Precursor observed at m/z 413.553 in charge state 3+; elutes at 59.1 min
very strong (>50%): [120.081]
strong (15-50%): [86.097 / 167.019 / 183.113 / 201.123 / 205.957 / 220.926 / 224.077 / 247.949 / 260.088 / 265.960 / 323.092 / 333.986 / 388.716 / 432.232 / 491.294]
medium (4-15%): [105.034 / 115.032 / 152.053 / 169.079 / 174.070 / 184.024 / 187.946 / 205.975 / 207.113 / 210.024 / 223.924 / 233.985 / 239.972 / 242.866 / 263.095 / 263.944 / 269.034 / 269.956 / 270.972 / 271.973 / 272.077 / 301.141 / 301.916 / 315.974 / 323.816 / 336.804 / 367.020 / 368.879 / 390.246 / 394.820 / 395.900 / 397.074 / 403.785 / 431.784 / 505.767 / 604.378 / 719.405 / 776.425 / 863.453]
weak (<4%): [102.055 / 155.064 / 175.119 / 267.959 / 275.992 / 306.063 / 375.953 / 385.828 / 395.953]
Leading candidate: EVFSGDLTSKR
Estimated confidence: very strong
Intensity explained: 37%
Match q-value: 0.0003
Order not shown by the fragments: E1-V2, S9-K10
Annotation: imm(F) (120.081), y8²⁺ (432.232), int(SGD) (260.088), a2 (201.123), y4 (491.294), imm(L/I) (86.097), y7²⁺ (388.716), y7 (776.425), y9²⁺ (505.767), y5 (604.378), y8 (863.453), y3 (390.246), y6 (719.405), y1 (175.119), a1 (102.055)

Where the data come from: Organisms in this study: Leishmania tarentolae and Trypanosoma cruzi strain CL Brener. Cleaved with trypsin. Spectra were acquired on Q Exactive.